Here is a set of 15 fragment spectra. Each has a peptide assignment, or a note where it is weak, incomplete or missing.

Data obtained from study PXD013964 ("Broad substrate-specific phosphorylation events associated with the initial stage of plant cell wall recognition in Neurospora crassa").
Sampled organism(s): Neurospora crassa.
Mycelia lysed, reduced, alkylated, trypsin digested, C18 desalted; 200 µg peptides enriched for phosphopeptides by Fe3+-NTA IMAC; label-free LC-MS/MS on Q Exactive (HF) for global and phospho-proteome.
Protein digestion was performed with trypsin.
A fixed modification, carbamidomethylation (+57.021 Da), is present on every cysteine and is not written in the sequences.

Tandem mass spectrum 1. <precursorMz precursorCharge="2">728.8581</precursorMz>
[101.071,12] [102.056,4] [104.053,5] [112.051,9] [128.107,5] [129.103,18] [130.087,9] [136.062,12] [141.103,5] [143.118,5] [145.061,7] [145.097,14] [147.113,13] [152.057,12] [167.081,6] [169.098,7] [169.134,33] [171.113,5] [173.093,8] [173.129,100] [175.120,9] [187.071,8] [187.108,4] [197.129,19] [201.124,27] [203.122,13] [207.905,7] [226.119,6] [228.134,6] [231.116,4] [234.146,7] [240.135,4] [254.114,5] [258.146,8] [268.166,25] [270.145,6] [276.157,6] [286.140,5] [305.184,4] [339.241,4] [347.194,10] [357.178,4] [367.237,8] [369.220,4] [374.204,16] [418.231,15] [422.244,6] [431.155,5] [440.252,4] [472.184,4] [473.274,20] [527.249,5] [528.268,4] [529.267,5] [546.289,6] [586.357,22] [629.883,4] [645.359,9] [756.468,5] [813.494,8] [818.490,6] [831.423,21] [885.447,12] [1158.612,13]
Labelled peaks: 147.113 is y1+; 234.146 is y2+; 305.184 is y3+; 472.184 is y4+; 201.124 is b2+; 129.103 is y1-H2O+; 130.087 is y1-NH3+; 374.204 is y4-H3PO4+; 473.274 is y5-H3PO4+; 586.357 is y6-H3PO4+; 756.468 is y8-H3PO4+; 813.494 is y9-H3PO4+; 1158.612 is y13-H3PO4+; 270.145 is b3-H2O+; 173.129 is a2+; 228.134 is int GGI
Best match: TVSGSNGGILVS[Phospho]ASK - 98%
Share of listed intensity explained: 41%
Backbone bonds with an ion: 5 of 14
Precursor neutral mass: 1455.702 Da

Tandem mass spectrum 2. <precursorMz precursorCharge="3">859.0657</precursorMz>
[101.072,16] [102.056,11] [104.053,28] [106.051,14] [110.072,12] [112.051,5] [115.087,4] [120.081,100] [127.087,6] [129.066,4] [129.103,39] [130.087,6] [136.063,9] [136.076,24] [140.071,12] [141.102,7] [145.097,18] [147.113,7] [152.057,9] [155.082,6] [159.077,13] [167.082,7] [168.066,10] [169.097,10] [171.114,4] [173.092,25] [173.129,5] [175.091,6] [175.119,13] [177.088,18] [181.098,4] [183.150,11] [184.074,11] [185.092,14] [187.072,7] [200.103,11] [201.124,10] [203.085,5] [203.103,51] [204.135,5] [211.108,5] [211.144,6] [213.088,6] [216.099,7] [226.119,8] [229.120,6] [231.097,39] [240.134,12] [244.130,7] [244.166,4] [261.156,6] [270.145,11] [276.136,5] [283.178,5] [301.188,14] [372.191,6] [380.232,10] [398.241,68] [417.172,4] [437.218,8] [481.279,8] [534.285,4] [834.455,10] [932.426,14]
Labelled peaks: 147.113 is y1+; 204.135 is y2+; 301.188 is y3+; 398.241 is y4+; 932.426 is y9+; 231.097 is b2+; 129.103 is y1-H2O+; 130.087 is y1-NH3+; 283.178 is y3-H2O+; 380.232 is y4-H2O+; 481.279 is y5-H3PO4+; 834.455 is y9-H3PO4+; 213.088 is b2-H2O+; 203.103 is a2+; 127.087 is int PG-CO; 141.102 is int PA-CO; 155.082 is int PG; 159.077 is int EG-CO; 169.097 is int PA; 173.129 is int SI-CO; 183.150 is int LP-CO; 187.072 is int EG; 201.124 is int SI; 211.144 is int LP; 216.099 is int SQ; 240.134 is int PAA; 101.072 is Q immonium; 102.056 is E immonium; 104.053 is M immonium; 120.081 is F immonium; 136.076 is Y immonium
Best match: TEEGFMSQSIYEKLPAANT[Phospho]PPGK - 90%
Share of listed intensity explained: 66%
Backbone bonds with an ion: 6 of 22
Precursor neutral mass: 2574.175 Da

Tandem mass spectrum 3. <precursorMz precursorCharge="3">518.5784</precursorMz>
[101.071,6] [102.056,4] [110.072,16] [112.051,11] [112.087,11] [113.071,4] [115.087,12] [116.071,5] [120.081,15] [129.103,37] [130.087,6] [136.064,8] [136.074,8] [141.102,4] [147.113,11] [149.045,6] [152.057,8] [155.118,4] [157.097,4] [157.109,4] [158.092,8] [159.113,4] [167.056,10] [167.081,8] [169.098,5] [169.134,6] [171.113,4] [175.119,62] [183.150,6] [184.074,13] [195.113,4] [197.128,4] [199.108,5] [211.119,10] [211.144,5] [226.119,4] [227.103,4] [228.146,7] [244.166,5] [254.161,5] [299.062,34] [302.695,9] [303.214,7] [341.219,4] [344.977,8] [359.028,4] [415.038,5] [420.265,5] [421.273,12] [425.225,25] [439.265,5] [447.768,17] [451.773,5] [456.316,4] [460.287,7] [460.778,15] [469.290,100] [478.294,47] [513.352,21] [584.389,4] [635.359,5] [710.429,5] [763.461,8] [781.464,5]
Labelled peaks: 175.119 is y1+; 303.214 is y2+; 584.389 is y5+; 157.109 is y1-H2O+; 158.092 is y1-NH3+; 781.464 is y7-NH3+; 102.056 is E immonium; 112.087 is R-NH3 immonium
Best match: KEESDS[Phospho]DVPIAKR - 50% or KEES[Phospho]DSDVPIAKR - 40%
The peaks do not settle the modification site.
Precursor neutral mass: 1552.713 Da

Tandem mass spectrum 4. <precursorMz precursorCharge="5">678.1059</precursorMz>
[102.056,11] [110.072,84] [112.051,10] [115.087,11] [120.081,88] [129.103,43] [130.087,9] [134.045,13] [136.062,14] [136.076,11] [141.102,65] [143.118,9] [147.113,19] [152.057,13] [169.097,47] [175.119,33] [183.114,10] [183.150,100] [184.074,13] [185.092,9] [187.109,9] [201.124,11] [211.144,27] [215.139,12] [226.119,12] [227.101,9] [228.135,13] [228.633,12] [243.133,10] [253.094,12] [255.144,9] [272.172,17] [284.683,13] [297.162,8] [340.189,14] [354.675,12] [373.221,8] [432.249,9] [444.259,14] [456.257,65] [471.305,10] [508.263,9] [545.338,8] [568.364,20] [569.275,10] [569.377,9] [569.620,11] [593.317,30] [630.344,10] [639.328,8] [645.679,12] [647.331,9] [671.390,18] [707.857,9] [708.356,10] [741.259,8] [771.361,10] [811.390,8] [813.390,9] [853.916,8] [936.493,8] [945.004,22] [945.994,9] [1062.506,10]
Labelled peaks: 175.119 is y1+; 272.172 is y2+; 456.257 is y4+; 228.633 is y4++; 593.317 is y5+; 297.162 is y5++; 354.675 is y6++; 639.328 is y11++; 707.857 is y12++; 169.097 is b2+; 255.144 is y2-NH3+; 141.102 is a2+; 340.189 is int PIE; 102.056 is E immonium; 110.072 is H immonium; 708.356 is y12++ M+1
Best match: PAPIEEGSNT[Phospho]PGRQS[Phospho]PGHHIELVDDHPSPR - 50% or PAPIEEGS[Phospho]NTPGRQS[Phospho]PGHHIELVDDHPSPR - 20% or PAPIEEGS[Phospho]NT[Phospho]PGRQSPGHHIELVDDHPSPR - 15%
The peaks do not settle the modification site.
Precursor neutral mass: 3385.493 Da

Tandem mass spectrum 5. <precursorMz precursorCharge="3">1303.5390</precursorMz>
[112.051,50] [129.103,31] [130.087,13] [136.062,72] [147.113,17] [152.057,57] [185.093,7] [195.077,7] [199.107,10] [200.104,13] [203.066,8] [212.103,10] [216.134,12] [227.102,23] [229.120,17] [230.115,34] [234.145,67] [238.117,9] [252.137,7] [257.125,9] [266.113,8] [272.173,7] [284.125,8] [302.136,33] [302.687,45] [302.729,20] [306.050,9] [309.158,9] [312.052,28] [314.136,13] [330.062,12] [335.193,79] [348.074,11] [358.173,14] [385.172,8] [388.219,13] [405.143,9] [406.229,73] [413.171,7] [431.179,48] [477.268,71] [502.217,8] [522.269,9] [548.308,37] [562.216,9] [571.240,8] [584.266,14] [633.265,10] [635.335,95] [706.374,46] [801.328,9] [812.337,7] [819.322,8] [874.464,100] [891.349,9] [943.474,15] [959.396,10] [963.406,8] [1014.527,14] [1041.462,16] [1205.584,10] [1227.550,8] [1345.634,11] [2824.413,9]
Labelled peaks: 147.113 is y1+; 234.145 is y2+; 335.193 is y3+; 406.229 is y4+; 477.268 is y5+; 548.308 is y6+; 635.335 is y7+; 706.374 is y8+; 874.464 is y10+; 1041.462 is y11+; 203.066 is b2+; 302.136 is b3+; 431.179 is b4+; 562.216 is b5+; 633.265 is b6+; 819.322 is b8+; 129.103 is y1-H2O+; 130.087 is y1-NH3+; 216.134 is y2-H2O+; 388.219 is y4-H2O+; 943.474 is y11-H3PO4+; 1014.527 is y12-H3PO4+; 1345.634 is y15-H3PO4+; 284.125 is b3-H2O+; 413.171 is b4-H2O+; 199.107 is int PE-CO; 200.104 is int AQ; 212.103 is int QT-H2O; 227.102 is int PE; 229.120 is int VE; 230.115 is int QT; 257.125 is int QQ; 314.136 is int PES; 358.173 is int QTQ; 385.172 is int APES; 584.266 is int PESAAQ
Best match: SDVEMADASAAQT[Phospho]PAPESAAQTQQTDDAS[Phospho]PAASAAATSK - 55% or SDVEMADAS[Phospho]AAQTPAPESAAQTQQTDDAS[Phospho]PAASAAATSK - 40%
The peaks do not settle the modification site.
Precursor neutral mass: 3907.595 Da

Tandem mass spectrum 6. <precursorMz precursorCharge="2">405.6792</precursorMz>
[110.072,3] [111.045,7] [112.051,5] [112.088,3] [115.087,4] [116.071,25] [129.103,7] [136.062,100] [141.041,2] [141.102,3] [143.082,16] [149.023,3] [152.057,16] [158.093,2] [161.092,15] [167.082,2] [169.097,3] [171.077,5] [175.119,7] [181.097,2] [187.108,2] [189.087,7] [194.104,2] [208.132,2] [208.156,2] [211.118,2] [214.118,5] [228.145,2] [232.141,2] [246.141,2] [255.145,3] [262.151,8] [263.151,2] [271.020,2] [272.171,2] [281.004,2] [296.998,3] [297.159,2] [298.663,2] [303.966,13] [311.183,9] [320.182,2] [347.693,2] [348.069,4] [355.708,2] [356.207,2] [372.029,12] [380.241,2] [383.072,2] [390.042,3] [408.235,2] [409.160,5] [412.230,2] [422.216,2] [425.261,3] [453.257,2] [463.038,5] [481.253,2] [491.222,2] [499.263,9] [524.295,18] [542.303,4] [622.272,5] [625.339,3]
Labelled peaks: 175.119 is y1+; 262.151 is y2+; 143.082 is b2+; 214.118 is b3+; 158.093 is y1-NH3+; 412.230 is y4-H2O+; 499.263 is y5-H3PO4+; 115.087 is a2+; 112.088 is R-NH3 immonium
Best match: AAAS[Phospho]APSR - 80% or AAASAPS[Phospho]R - 5%
The peaks do not settle the modification site.
Precursor neutral mass: 809.344 Da

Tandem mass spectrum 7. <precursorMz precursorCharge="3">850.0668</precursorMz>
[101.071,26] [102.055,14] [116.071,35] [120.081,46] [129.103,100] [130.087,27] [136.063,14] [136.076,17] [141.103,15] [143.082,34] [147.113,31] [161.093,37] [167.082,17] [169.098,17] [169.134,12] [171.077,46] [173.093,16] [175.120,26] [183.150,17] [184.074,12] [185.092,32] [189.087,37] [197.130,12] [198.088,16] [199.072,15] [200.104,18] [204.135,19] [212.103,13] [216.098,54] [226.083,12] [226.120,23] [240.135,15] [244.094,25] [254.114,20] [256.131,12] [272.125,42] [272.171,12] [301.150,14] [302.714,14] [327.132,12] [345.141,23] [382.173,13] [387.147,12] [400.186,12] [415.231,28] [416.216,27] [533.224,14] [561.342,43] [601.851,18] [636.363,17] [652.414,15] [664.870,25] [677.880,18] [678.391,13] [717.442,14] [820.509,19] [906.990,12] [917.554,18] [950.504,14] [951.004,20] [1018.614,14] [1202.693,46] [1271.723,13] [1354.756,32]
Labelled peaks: 147.113 is y1+; 204.135 is y3++; 561.342 is y5+; 717.442 is y6+; 917.554 is y8+; 1018.614 is y9+; 1202.693 is y11+; 601.851 is y11++; 189.087 is b2+; 533.224 is b5+; 129.103 is y1-H2O+; 130.087 is y1-NH3+; 1271.723 is y12-H3PO4+; 636.363 is y12-H3PO4++; 171.077 is b2-H2O+; 272.125 is b3-H2O+; 387.147 is b4-NH3+; 161.093 is a2+; 301.150 is int TAQ; 327.132 is int TNE-H2O; 345.141 is int TNE; 101.071 is Q immonium; 102.055 is E immonium; 120.081 is F immonium
Best match: STTNESGTTAQTS[Phospho]PSTSLRPGFLK - 85%
Share of listed intensity explained: 47%
Backbone bonds with an ion: 9 of 23
Precursor neutral mass: 2547.179 Da

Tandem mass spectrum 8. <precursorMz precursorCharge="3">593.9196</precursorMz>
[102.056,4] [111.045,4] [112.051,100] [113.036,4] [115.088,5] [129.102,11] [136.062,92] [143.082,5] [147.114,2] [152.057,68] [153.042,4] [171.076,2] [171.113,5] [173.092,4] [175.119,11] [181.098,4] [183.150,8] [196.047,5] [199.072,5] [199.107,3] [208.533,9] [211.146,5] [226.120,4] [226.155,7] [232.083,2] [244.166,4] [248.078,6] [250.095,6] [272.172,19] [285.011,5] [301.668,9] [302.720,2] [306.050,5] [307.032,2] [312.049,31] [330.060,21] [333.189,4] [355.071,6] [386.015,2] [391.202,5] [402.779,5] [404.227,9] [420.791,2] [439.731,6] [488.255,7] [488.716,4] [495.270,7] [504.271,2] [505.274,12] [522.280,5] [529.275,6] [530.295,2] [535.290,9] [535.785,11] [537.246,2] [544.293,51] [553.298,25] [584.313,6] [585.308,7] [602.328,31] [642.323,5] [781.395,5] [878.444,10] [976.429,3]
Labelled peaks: 175.119 is y1+; 333.189 is y3+; 404.227 is y4+; 505.274 is y5+; 602.328 is y6+; 301.668 is y6++; 584.313 is y6-H2O+
Best match: NGSLRSQS[Phospho]ST[Phospho]PTAASR - 15% or NGS[Phospho]LRSQS[Phospho]STPTAASR - 15% or NGSLRSQS[Phospho]S[Phospho]TPTAASR - 10% or NGS[Phospho]LRSQSS[Phospho]TPTAASR - 10%
The peaks do not settle the modification site.
Precursor neutral mass: 1778.737 Da

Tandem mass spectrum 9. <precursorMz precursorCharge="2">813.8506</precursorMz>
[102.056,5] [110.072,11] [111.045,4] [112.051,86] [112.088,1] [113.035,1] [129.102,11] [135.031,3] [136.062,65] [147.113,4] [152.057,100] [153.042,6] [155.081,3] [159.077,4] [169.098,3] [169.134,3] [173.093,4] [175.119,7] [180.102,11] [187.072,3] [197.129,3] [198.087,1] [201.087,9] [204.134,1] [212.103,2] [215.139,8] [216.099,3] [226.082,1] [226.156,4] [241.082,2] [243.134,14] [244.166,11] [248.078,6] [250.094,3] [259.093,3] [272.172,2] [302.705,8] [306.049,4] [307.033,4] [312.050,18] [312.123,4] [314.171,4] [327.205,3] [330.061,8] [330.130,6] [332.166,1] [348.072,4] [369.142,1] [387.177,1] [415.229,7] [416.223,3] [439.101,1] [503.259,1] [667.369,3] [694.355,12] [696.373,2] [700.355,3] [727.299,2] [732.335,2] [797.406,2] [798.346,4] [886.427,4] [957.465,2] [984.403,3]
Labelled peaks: 147.113 is y1+; 244.166 is y2+; 727.299 is y7+; 798.346 is y8+; 984.403 is y10+; 243.134 is b2+; 314.171 is b3+; 129.102 is y1-H2O+; 226.156 is y2-H2O+; 327.205 is y3-H3PO4+; 886.427 is y10-H3PO4+; 957.465 is y11-H3PO4+; 215.139 is a2+; 102.056 is E immonium
Best match: LEAEEAGEASGSAT[Phospho]PK - 70% or LEAEEAGEASGS[Phospho]ATPK - 10% or LEAEEAGEAS[Phospho]GSATPK - 5%
The peaks do not settle the modification site.
Precursor neutral mass: 1625.687 Da

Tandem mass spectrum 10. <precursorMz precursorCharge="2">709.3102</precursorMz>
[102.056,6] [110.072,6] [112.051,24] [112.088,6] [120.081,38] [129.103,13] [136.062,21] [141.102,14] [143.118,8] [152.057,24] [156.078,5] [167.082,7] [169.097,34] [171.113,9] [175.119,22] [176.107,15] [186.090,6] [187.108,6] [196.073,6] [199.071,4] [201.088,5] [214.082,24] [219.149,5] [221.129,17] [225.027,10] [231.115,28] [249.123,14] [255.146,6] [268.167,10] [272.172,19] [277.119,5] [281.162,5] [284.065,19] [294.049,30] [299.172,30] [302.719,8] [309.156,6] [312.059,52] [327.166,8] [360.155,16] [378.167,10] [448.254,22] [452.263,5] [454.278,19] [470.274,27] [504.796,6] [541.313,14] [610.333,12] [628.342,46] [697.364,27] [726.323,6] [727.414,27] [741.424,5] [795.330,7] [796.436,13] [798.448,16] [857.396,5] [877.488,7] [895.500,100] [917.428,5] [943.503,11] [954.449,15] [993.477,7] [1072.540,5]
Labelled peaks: 175.119 is y1+; 726.323 is y6+; 993.477 is y9+; 225.027 is b2+; 312.059 is b3+; 454.278 is y4-H3PO4+; 541.313 is y5-H3PO4+; 628.342 is y6-H3PO4+; 727.414 is y7-H3PO4+; 798.448 is y8-H3PO4+; 895.500 is y9-H3PO4+; 448.254 is y9-H3PO4++; 504.796 is y10-H3PO4++; 214.082 is b3-H3PO4+; 294.049 is b3-H2O+; 327.166 is b4-H3PO4+; 284.065 is a3+; 141.102 is int PA-CO; 143.118 is int AV-CO; 169.097 is int PA; 171.113 is int AV; 187.108 is int VS; 268.167 is int PAV; 112.088 is R-NH3 immonium
Best match: S[Phospho]GSLPAVSSPLS[Phospho]R - 50% or SGS[Phospho]LPAVSSPLS[Phospho]R - 25% or S[Phospho]GSLPAVSS[Phospho]PLSR - 15% or SGS[Phospho]LPAVSS[Phospho]PLSR - 5%
The peaks do not settle the modification site.
Precursor neutral mass: 1416.606 Da

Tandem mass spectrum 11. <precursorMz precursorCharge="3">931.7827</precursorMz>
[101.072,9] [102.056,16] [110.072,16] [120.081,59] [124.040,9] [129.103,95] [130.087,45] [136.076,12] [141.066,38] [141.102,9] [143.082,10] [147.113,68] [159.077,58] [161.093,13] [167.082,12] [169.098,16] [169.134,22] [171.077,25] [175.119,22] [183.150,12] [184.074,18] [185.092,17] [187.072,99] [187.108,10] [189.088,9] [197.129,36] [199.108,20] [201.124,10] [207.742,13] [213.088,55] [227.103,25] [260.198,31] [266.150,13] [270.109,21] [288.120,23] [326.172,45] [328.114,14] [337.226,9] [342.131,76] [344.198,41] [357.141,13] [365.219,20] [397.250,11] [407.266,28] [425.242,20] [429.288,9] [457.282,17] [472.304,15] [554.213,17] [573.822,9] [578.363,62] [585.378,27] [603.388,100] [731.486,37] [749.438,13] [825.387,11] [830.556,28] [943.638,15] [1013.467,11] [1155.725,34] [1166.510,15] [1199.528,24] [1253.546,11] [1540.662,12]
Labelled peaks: 147.113 is y1+; 260.198 is y2+; 407.266 is y3+; 603.388 is y5+; 731.486 is y6+; 830.556 is y7+; 943.638 is y8+; 1155.725 is y10+; 578.363 is y10++; 187.072 is b2+; 288.120 is b3+; 129.103 is y1-H2O+; 130.087 is y1-NH3+; 270.109 is b3-H2O+; 357.141 is b4-H2O+; 1199.528 is b12-H3PO4+; 1540.662 is b15-H3PO4+; 159.077 is a2+; 161.093 is int TS-CO; 169.134 is int PV-CO; 171.077 is int TS-H2O; 185.092 is int DP-CO; 189.088 is int TS; 197.129 is int PV; 199.108 is int EP-CO; 213.088 is int DP; 227.103 is int EP; 326.172 is int PDL; 328.114 is int DPD; 342.131 is int PED; 344.198 is int PVF; 425.242 is int PDLV; 457.282 is int PVFL; 554.213 is int PEDPD; 102.056 is E immonium; 120.081 is F immonium
Best match: GETSGGS[Phospho]NERLEPEDPDLVKPVFLK - 45% or GETS[Phospho]GGSNERLEPEDPDLVKPVFLK - 40%
The peaks do not settle the modification site.
Precursor neutral mass: 2792.326 Da

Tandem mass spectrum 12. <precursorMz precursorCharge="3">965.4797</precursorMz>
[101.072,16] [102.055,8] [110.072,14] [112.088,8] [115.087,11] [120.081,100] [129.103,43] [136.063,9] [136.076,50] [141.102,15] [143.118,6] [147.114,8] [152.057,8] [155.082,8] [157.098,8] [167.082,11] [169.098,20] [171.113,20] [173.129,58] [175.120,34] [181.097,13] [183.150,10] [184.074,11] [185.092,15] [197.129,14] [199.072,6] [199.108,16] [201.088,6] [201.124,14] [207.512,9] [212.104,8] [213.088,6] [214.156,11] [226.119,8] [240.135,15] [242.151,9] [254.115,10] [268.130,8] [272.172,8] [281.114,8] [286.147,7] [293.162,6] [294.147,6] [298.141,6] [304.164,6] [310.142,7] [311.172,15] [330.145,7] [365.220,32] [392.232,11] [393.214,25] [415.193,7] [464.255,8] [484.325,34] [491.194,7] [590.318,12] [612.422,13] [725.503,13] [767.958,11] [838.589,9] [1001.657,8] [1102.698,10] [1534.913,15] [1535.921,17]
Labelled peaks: 175.120 is y1+; 484.325 is y4+; 612.422 is y5+; 725.503 is y6+; 838.589 is y7+; 1001.657 is y8+; 1102.698 is y9+; 1534.913 is y13+; 767.958 is y13++; 242.151 is b2+; 311.172 is b3-H3PO4+; 491.194 is b4-NH3+; 101.072 is a1+; 214.156 is a2+; 102.055 is E immonium; 112.088 is R-NH3 immonium; 120.081 is F immonium; 136.076 is Y immonium; 1535.921 is y13+ M+1
Best match: QLS[Phospho]VAESMSPSYPTSFTYLLKPVLR - 75% or QLSVAESMS[Phospho]PSYPTSFTYLLKPVLR - 10%
The peaks do not settle the modification site.
Precursor neutral mass: 2893.417 Da

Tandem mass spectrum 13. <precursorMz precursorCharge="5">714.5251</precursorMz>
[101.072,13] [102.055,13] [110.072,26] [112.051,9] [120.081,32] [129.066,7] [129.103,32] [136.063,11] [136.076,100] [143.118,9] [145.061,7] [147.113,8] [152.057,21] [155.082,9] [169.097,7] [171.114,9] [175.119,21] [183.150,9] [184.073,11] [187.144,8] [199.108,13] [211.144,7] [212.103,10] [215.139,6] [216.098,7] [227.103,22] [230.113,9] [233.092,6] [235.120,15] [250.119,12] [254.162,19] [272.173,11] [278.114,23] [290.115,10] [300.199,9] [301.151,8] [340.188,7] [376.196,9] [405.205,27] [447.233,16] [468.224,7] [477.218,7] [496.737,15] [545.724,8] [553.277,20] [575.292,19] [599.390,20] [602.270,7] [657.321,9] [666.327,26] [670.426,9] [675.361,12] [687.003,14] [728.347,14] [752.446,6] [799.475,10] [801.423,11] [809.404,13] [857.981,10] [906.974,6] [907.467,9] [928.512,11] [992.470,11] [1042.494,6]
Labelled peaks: 175.119 is y1+; 376.196 is y4+; 447.233 is y5+; 575.292 is y6+; 809.404 is y8+; 405.205 is y8++; 545.724 is y11++; 602.270 is y12++; 477.218 is y14+++; 145.061 is b2+; 468.224 is y10-H3PO4++; 992.470 is y11-H3PO4+; 496.737 is y11-H3PO4++; 553.277 is y12-H3PO4++; 666.327 is y14-H3PO4++; 290.115 is b3-H2O+; 216.098 is int AGS; 301.151 is int TQA; 340.188 is int PEI; 101.072 is Q immonium; 102.055 is E immonium; 110.072 is H immonium; 136.076 is Y immonium
Best match: GSYNYNTQAVNSLPHDHGLAPEIGGS[Phospho]PHQAGSGR - 90%
Share of listed intensity explained: 44%
Backbone bonds with an ion: 9 of 33
Precursor neutral mass: 3567.589 Da

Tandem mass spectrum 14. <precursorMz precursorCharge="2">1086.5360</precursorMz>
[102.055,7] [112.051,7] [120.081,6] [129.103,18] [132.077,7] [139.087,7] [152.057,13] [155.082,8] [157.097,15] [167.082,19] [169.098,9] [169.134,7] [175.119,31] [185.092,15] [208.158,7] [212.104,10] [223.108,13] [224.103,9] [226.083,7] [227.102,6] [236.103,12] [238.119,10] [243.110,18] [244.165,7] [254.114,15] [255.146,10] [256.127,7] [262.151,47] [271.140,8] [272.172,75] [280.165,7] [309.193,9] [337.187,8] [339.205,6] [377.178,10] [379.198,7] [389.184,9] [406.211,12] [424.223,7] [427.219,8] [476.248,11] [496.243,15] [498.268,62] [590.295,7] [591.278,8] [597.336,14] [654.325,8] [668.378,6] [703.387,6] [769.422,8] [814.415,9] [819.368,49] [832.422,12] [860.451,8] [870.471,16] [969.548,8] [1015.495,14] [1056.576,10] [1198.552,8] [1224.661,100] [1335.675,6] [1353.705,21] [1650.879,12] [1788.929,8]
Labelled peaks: 175.119 is y1+; 272.172 is y2+; 498.268 is y4+; 597.336 is y5+; 668.378 is y6+; 769.422 is y7+; 870.471 is y8+; 969.548 is y9+; 1056.576 is y10+; 1224.661 is y12+; 1353.705 is y13+; 1650.879 is y16+; 819.368 is b8+; 255.146 is y2-NH3+; 860.451 is y17-H3PO4++; 337.187 is b4-H2O+; 424.223 is b5-H3PO4+; 155.082 is int GP; 157.097 is int PS-CO; 167.082 is int PS-H2O; 169.098 is int PA; 185.092 is int PS; 227.102 is int EP; 427.219 is int PSLE; 102.055 is E immonium
Best match: LGPSS[Phospho]PSLEPASVTTAVPEPR - 90% or LGPS[Phospho]SPSLEPASVTTAVPEPR - 5%
The peaks do not settle the modification site.
Share of listed intensity explained: 57%
Backbone bonds with an ion: 12 of 20
Precursor neutral mass: 2171.057 Da

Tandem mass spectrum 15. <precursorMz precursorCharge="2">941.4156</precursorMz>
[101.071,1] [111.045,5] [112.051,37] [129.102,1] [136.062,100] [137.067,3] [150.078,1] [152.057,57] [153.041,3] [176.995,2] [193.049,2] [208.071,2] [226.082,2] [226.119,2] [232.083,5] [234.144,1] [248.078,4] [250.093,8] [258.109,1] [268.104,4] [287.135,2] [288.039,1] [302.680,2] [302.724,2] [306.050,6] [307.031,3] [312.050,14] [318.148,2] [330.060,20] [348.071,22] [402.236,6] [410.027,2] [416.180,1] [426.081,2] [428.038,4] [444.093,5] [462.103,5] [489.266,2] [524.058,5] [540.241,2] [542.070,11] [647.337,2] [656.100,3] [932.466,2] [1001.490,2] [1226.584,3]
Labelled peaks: 234.144 is y2+; 402.236 is y4+; 489.266 is y5+; 647.337 is y7+; 932.466 is y10+; 129.102 is y1-H2O+; 1001.490 is y11-H3PO4+; 1226.584 is y13-H3PO4+; 226.119 is b3-H2O+; 540.241 is b6-H2O+; 101.071 is Q immonium
Best match: AATGQEPQS[Phospho]PTSSASPASK - 85%
Share of listed intensity explained: 7%
Backbone bonds with an ion: 5 of 18
Precursor neutral mass: 1880.817 Da